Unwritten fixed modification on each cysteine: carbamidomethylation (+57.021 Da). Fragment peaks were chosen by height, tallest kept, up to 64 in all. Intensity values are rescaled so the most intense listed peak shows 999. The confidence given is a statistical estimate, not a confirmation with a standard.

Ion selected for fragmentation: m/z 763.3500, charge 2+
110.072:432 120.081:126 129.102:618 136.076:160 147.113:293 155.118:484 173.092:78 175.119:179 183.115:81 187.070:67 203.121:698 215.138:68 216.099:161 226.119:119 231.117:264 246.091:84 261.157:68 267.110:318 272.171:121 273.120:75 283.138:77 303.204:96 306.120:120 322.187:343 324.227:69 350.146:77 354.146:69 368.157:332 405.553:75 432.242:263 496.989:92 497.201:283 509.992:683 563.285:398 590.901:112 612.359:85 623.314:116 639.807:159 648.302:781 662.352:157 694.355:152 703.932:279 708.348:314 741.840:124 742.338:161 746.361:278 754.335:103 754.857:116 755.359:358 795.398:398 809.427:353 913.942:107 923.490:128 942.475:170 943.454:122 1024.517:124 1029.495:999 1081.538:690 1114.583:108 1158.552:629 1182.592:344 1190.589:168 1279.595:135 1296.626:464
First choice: TEHESFTATAEFR (confidence 0.99)
PTMs: none
Elemental formula: C66H96N18O24
Precursor mass error: +0.6 ppm
Organism: Homo sapiens
Measured neutral mass: 1524.685 Da
Residues the ladder does not order: T1-E2, T9-E11
Identified fragments:
110.072,immonium H
120.081,immonium F
175.119,y(1)
322.187,y(2)
350.146,b(3)-H2O
368.157,b(3)
497.201,b(4)
623.314,y(5)
648.302,y(11)++
694.355,y(6)
754.335,p-H2O++
795.398,y(7)
942.475,y(8)
1029.495,y(9)
1158.552,y(10)

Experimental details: The sample material stems from Homo sapiens. The peptide ions were fragmented by HCD.